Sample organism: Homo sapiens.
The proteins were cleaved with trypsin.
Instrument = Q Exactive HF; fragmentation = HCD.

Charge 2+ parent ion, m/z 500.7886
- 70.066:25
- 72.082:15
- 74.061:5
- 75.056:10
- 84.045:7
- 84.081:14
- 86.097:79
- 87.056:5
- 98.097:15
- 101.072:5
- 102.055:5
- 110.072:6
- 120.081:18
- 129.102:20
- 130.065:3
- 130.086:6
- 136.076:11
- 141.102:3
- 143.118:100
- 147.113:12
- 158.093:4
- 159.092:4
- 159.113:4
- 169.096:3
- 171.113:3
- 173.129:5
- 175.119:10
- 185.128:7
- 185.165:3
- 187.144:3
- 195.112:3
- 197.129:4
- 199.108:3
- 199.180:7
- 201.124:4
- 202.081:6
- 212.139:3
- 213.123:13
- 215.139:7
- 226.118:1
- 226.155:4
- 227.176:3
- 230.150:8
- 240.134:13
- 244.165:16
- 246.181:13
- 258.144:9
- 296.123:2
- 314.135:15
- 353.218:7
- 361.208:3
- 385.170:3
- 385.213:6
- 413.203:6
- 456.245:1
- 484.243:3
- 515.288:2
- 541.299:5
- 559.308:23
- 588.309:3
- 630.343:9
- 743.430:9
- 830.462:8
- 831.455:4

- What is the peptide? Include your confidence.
  (+57.02)-ISLAPTDVK
ID confidence: fairly confident

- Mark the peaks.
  [(143.118, "a1"), (86.097, "immonium L/I"), (70.066, "immonium P"), (559.308, "y5"), (129.102, "y1-H2O"), (314.135, "PTD internal"), (72.082, "immonium V"), (84.081, "immonium K-NH3"), (240.134, "b2-H2O"), (246.181, "y2"), (147.113, "y1"), (258.144, "b2"), (743.430, "y7"), (630.343, "y6"), (830.462, "y8"), (230.150, "a2"), (185.128, "LA internal"), (353.218, "b3-H2O"), (130.086, "y1-NH3"), (413.203, "PTDV internal"), (173.129, "SL-CO internal"), (74.061, "immonium T"), (541.299, "y5-H2O"), (201.124, "SL internal"), (171.113, "b1"), (385.170, "APTD internal"), (199.108, "PT internal"), (361.208, "y3"), (141.102, "AP-CO internal"), (169.096, "AP internal"), (296.123, "PTD-H2O internal")]

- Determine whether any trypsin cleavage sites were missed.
  Missed sites: 0.

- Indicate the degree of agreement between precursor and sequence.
  Using the theoretical m/z of 500.7873, one obtains an error of +2.6 ppm.